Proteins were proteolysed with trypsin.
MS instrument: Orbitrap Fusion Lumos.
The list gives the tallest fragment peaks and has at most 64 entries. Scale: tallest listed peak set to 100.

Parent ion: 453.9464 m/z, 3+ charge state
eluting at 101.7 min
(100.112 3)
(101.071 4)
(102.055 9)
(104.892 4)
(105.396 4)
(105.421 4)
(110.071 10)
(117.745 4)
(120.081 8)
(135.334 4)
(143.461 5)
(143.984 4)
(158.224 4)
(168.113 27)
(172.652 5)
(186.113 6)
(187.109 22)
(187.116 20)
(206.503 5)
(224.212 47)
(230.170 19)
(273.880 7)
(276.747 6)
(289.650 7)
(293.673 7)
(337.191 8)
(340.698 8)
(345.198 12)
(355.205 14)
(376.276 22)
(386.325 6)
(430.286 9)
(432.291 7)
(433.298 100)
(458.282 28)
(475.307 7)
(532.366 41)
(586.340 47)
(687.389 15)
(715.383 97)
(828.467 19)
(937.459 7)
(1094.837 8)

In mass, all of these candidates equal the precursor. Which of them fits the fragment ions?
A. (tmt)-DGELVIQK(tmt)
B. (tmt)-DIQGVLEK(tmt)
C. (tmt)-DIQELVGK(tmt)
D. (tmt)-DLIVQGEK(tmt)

C, which is (tmt)-DIQELVGK(tmt). Compare the matched b and y ions: 2 for A, 4 for B, 8 for C and 3 for D.

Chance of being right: 0.99
Fragment annotation:
  376.276 y1
  433.298 y2
  532.366 y3
  345.198 b1
  458.282 b2
  586.340 b3
  715.383 b4
  828.467 b5
  430.286 a2
  687.389 a4
  101.071 immonium Q
  102.055 immonium E
  230.170 cleaved tag